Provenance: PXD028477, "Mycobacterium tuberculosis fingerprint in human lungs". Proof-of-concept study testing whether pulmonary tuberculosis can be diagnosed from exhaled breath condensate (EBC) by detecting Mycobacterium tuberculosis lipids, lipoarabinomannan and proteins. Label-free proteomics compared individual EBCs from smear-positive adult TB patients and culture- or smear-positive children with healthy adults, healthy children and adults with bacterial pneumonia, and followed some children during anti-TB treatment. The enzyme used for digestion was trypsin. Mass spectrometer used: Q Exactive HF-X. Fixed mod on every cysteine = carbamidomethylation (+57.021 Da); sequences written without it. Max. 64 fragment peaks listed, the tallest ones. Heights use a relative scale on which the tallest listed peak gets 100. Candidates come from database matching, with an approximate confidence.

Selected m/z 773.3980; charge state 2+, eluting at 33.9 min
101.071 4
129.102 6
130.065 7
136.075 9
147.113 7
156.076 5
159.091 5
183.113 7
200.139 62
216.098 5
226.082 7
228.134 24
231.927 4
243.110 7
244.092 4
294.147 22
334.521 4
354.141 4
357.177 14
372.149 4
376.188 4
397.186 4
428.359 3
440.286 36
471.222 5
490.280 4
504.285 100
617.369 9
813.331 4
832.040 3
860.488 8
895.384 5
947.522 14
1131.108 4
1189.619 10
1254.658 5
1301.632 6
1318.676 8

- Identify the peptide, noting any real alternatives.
  NIENQSSGVIPIM[Oxidation]K (confidence 99%)

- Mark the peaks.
  101.071 Imm-Q, 129.102 y1-H2O, 147.113 y1, 200.139 a2, 216.098 QS internal, 226.082 EN-H2O internal, 228.134 b2, 243.110 NQ internal, 244.092 EN internal, 294.147 y2, 354.141 ENQ-H2O internal, 357.177 b3, 372.149 ENQ internal, 440.286 y4-CH4SO, 471.222 b4, 504.285 y4, 617.369 y5, 813.331 b8-NH3, 860.488 y8, 947.522 y9, 1189.619 y11, 1301.632 y12-NH3, 1318.676 y12

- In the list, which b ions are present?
  b2, b3 and b4.